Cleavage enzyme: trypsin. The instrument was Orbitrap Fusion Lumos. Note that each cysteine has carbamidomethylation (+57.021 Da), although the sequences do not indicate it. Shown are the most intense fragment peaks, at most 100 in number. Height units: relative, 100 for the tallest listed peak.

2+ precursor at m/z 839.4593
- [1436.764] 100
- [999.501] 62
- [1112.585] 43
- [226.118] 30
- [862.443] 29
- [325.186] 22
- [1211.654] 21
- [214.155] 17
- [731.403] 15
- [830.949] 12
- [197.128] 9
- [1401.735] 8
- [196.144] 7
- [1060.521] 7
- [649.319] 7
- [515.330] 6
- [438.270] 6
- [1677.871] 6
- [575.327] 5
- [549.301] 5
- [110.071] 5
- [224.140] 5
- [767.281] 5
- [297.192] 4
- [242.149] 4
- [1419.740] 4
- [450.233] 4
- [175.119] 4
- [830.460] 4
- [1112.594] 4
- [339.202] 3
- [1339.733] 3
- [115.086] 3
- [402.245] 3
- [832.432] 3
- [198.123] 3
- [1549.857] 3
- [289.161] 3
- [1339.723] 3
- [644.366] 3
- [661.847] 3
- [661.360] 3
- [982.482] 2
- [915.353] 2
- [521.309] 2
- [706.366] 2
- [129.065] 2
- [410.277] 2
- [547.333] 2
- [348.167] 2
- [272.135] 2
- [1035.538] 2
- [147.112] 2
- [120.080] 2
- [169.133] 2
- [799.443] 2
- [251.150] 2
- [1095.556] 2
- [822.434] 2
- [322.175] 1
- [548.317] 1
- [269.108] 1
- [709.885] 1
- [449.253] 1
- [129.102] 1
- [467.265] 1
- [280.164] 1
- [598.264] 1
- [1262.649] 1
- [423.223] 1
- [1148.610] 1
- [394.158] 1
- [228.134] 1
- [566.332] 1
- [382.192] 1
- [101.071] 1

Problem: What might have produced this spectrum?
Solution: QLPQVLHMSELLNR
Confidence in the match: high

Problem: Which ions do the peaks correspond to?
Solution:
ion	m/z
a1	101.071
imm(H)	110.071
y1	175.119
internal PQ-CO	198.123
a2	214.155
b2-H2O	224.140
internal PQ	226.118
internal QV	228.134
b2	242.149
internal LH	251.150
internal HM	269.108
y2-NH3	272.135
y2	289.161
b3-NH3	322.175
internal PQV	325.186
b3	339.202
internal LHM	382.192
y3	402.245
internal LPQV	438.270
b4-H2O	449.253
b4-NH3	450.233
b4	467.265
y4	515.330
b5-H2O	548.317
b5-NH3	549.301
b5	566.332
internal PQVLH	575.327
y5	644.366
y11-H2O++	661.360
y11-NH3++	661.847
internal PQVLHM	706.366
y12-H2O++	709.885
y6	731.403
b7-NH3	799.443
precursor-NH3++	830.949
y7	862.443
y8-NH3	982.482
y8	999.501
y9-NH3	1095.556
y9	1112.585
y10	1211.654
y11	1339.723
y12-NH3	1419.740
y12	1436.764
y13	1549.857